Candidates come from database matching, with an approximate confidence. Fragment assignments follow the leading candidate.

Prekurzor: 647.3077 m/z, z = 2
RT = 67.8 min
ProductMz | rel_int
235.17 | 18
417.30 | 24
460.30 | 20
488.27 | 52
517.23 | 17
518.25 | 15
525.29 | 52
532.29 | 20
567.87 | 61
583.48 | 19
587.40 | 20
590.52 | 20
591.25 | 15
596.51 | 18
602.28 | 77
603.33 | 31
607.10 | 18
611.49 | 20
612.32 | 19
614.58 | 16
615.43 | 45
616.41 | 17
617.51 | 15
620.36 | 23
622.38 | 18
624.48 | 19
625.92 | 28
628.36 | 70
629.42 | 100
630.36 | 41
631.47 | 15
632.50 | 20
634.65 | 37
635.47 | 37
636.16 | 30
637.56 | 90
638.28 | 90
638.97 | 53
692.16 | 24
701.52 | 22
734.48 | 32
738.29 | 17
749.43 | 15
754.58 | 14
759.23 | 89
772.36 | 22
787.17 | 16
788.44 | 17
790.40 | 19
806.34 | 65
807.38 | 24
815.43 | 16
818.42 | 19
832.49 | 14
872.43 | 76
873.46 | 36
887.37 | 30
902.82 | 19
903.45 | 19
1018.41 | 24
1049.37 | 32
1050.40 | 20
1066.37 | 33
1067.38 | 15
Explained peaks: 460.30 is a4, 488.27 is b4, 525.29 is y9²⁺, 602.28 is y5, 603.33 is y5+i, 638.28 is precursor-H2O²⁺, 692.16 is b6, 749.43 is y6, 806.34 is y7, 807.38 is y7+i, 1018.41 is b9, 1049.37 is y9, 1050.40 is y9+i
Suggested sequence: LMGWGM[+15.9949]PQTTR
Posterior probability: 99%
Molecular formula: C55H88N16O16S2 | Backbone bonds with an ion: 5 of 10 | Neutral mass: 1292.601 Da | Order taken from the database: L1-M2, G3-W4, P7-T9, T10-R11

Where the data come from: Species of origin: Magallana gigas. Recorded for this sample: material: gill mitochondria; extract: phosphoprotein-enriched mitochondrial proteins. Cleavage enzyme: trypsin. Fragmentation was carried out by CID. Fragment tolerance: 0.5 m/z.